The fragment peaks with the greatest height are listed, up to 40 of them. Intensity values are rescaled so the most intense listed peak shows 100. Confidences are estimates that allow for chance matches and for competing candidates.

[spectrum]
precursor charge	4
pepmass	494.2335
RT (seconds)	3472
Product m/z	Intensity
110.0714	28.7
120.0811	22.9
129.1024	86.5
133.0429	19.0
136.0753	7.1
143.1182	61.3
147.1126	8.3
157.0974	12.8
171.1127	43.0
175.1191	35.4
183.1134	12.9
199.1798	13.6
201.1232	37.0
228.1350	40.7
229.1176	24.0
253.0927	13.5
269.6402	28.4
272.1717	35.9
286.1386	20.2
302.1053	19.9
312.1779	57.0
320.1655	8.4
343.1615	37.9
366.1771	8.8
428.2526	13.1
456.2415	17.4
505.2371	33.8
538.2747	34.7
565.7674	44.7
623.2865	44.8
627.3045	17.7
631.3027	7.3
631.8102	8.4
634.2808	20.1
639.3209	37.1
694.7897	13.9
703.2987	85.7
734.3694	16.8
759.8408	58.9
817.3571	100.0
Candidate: IGGLDLC[Carbamidomethyl]DGRYDTPEHR
Certainty: 99%
Modifications: carbamidomethylation on C7
Chemical formula: C82H128N26O29S
Monoisotopic mass: 1972.9061 Da
Error: -0.6 ppm
Matched intensity: 73%
Bond coverage: 11 of 16
Peptide ends: one end was not made by the enzyme
Annotation: y1 (175.1191); y2 (312.1779); y4 (538.2747); y4++ (269.6402); y5 (639.3209); y5++ (320.1655); y9++ (565.7674); y10++ (623.2865); y11++ (703.2987); y12++ (759.8408); y13++ (817.3571); b2 (171.1127); b3 (228.1350); b5 (456.2415); y11-NH3++ (694.7897); a2 (143.1182); a5 (428.2526); internal-LD-CO (201.1232); internal-LD (229.1176); internal-GLD (286.1386); internal-GGLD (343.1615); immonium H (110.0714); immonium C(cam) (133.0429); immonium Y (136.0753)

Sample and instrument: The sample under study is from Arabidopsis thaliana. The digesting enzyme was trypsin. Instrument = Q Exactive HF; fragmentation = HCD.